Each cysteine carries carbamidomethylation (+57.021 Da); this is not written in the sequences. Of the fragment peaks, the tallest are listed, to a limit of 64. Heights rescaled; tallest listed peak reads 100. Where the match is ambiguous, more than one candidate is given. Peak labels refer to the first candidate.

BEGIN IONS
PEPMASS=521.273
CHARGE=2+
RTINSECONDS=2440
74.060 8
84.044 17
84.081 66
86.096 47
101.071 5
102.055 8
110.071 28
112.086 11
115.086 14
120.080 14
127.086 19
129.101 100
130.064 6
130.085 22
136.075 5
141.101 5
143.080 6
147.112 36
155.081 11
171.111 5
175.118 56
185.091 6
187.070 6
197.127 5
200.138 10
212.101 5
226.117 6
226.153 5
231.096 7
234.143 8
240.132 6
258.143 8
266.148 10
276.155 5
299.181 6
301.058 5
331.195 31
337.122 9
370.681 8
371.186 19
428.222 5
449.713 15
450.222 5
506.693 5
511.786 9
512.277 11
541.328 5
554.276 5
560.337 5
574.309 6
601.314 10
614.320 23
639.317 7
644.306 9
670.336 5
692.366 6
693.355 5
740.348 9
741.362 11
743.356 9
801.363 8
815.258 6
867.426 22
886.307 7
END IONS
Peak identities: 175.118 y1 +R | 614.320 y5 | 743.356 y6 +E | 143.080 b2 +AA | 299.181 b3 +R | 428.222 b4 +E | 639.317 b6 +PN | 867.426 b8 +ID | 115.086 a2 | 84.044 Imm-E-H2O | 86.096 Imm-L/I | 102.055 Imm-E | 112.086 Imm-R-NH3
Ranking:
- AAREPNIDR | 99%
Molecular formula: C42H72N16O15; Calculated monoisotopic mass: 1040.5363 Da; Matched intensity: 27%; Measured neutral mass: 1040.531 Da

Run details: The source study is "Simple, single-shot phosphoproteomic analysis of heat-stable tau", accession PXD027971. The study's record names Macaca mulatta and Rattus norvegicus. Sample details: material: dorsolateral prefrontal cortex; time: 28.6 years of age; age group: aged; extract: heat-stable fraction, total lysate (unenriched). The peptides result from digestion with trypsin. These spectra were measured on Q Exactive.